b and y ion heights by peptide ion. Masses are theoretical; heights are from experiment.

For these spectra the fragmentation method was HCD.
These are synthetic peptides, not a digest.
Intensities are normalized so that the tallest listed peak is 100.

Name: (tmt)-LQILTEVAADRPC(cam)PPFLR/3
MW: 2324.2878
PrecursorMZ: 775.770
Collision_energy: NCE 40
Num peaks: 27
175.1190 100 y1
288.2030 8 y2
315.1921 5 y5++
343.2543 52 b1
471.3128 56 b2
521.7844 50 y8++
532.3242 6 y4
584.3969 48 b3
629.3770 32 y5
650.3350 4 y11++
697.4810 23 b4
699.8692 10 y12++
720.4246 8 b11++
789.4076 4 y6
798.5287 15 b5
814.9143 7 y14++
848.9663 25 b13++
871.4564 14 y15++
886.4604 58 y7
927.5712 35 b6
927.9984 8 y16++
992.0276 16 y17++
1019.5533 9 b16++
1026.6396 11 b7
1042.5615 8 y8
1076.0953 4 b17++
1097.6768 5 b8

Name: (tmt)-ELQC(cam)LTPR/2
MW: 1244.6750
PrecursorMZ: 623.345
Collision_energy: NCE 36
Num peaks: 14
175.1190 40 y1
272.1717 53 y2
359.2128 75 b1
373.2194 12 y3
472.2969 42 b2
486.3035 12 y4
600.3555 90 b3
646.3341 24 y5
760.3861 100 b4
774.3927 32 y6
873.4702 72 b5
887.4767 77 y7
974.5178 75 b6
1071.5706 13 b7

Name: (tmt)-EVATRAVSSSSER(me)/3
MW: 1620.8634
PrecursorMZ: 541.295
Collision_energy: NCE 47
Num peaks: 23
189.1346 100 y1
318.1772 5 y2
359.2128 45 b1
393.7372 15 b5++
405.2092 5 y3
429.2558 2 b6++
458.2812 44 b2
478.7899 3 b7++
492.2412 13 y4
496.7596 3 y9++
522.3060 4 b8++
529.3184 51 b3
565.8220 4 b9++
579.2733 18 y5
582.8020 5 y11++
609.3380 7 b10++
630.3660 17 b4
632.3362 17 y12++
652.8540 4 b11++
666.3053 54 y6
717.3753 3 b12++
765.3737 22 y7
836.4108 26 y8

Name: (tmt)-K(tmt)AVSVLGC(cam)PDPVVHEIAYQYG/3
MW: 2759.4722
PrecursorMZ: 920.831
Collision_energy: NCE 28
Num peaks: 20
239.1026 19 y2
367.1612 12 y3
379.2704 6 b3++
422.7865 6 b4++
472.3207 19 b5++
528.8627 38 b6++
557.3734 19 b7++
637.3887 69 b8++
743.4286 100 b10++
891.0234 38 b13++
959.5529 12 b14++
980.4472 12 y8
1024.0742 19 b15++
1080.6162 25 b16++
1116.1348 25 b17++
1197.6664 25 b18++
1261.6957 19 b19++
1273.7703 12 b8
1275.6368 12 y11
1487.7166 6 y13

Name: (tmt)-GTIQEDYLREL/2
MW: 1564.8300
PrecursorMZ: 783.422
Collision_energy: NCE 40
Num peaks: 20
132.1019 3 y1
261.1445 2 y2
287.1917 17 b1
388.2393 43 b2
417.2456 15 y3
501.3234 54 b3
530.3297 10 y4
629.3820 35 b4
653.3536 10 b9++
693.3930 89 y5
717.8749 4 b10++
758.4246 15 b5
808.4199 15 y6
873.4515 100 b6
937.4625 5 y7
1036.5149 19 b7
1065.5211 8 y8
1149.5989 6 b8
1178.6052 5 y9
1279.6528 2 y10

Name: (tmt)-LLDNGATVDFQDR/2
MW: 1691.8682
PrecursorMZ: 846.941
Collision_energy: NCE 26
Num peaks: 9
175.1190 50 y1
343.2543 33 b1
456.3383 17 b2
565.2729 100 y4
571.3653 83 b3
1122.5175 50 y10
1128.6099 67 b9
1350.6284 17 y12
1518.7638 17 b12

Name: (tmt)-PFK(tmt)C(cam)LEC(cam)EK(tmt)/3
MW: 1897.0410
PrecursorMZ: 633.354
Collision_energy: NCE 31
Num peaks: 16
333.1781 5 y3++
376.2757 58 y1
416.2783 32 b3++
474.2914 11 b2
496.2936 47 b4++
505.3183 21 y2
552.8356 63 b5++
617.3569 100 b6++
665.3490 63 y3
697.3723 21 b7++
712.8857 21 y7++
761.8936 32 b8++
786.4199 21 y8++
794.3916 58 y4
907.4756 21 y5
1067.5062 21 y6

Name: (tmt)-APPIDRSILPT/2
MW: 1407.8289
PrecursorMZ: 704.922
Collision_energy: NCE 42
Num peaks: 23
120.0655 1 y1
217.1183 64 y2
301.2073 100 b1
330.2024 4 y3
398.2601 15 b2
440.2661 28 b6++
483.7821 14 b7++
495.3128 1 b3
540.3242 10 b8++
554.8217 4 y10++
596.8662 6 b9++
608.3969 20 b4
645.3926 1 b10++
686.4196 34 y6
723.4238 19 b5
801.4465 3 y7
879.5250 1 b6
914.5306 3 y8
966.5570 1 b7
1011.5833 19 y9
1079.6411 2 b8
1108.6361 44 y10
1192.7251 5 b9